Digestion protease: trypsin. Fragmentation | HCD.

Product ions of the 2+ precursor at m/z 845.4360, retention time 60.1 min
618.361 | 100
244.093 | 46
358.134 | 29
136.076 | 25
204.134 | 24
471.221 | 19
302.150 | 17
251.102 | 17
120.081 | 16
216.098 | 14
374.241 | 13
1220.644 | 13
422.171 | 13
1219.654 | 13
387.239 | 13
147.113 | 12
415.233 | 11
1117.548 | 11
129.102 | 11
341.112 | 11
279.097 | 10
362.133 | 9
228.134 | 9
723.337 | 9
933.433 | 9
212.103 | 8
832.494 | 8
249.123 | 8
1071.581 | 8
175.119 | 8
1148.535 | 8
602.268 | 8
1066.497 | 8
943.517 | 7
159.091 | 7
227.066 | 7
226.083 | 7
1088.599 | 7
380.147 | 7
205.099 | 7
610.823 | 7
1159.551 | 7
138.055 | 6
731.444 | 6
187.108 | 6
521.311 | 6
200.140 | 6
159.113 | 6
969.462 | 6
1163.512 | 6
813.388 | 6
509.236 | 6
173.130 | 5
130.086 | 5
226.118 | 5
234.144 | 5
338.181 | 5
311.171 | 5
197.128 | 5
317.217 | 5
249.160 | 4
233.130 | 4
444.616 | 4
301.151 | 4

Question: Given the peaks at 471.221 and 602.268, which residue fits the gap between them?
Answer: The two peaks differ by 131.047; this matches methionine (M), residue mass 131.040.

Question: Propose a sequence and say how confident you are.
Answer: NENLMQQTIPFGIGK (prob. 0.99)

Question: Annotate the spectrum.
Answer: 120.081: imm(F); 129.102: y1-H2O; 130.086: y1-NH3; 147.113: y1; 187.108: y2-NH3; 200.140: NL-CO internal; 204.134: y2; 205.099: FG internal; 216.098: a2; 226.083: b2-H2O; 227.066: b2-NH3; 228.134: NL internal; 244.093: b2; 302.150: PFG internal; 317.217: y3; 341.112: b3-NH3; 358.134: b3; 374.241: y4; 415.233: IPFG internal; 471.221: b4; 521.311: y5; 602.268: b5; 618.361: y6; 731.444: y7; 832.494: y8; 943.517: y9-NH3; 1071.581: y10-NH3; 1088.599: y10; 1219.654: y11

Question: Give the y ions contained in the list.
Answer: y1, y2, y3, y4, y5, y6, y7, y8, y10 and y11.

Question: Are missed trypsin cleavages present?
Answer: No site was missed.

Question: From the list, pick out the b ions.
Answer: b2, b3, b4 and b5.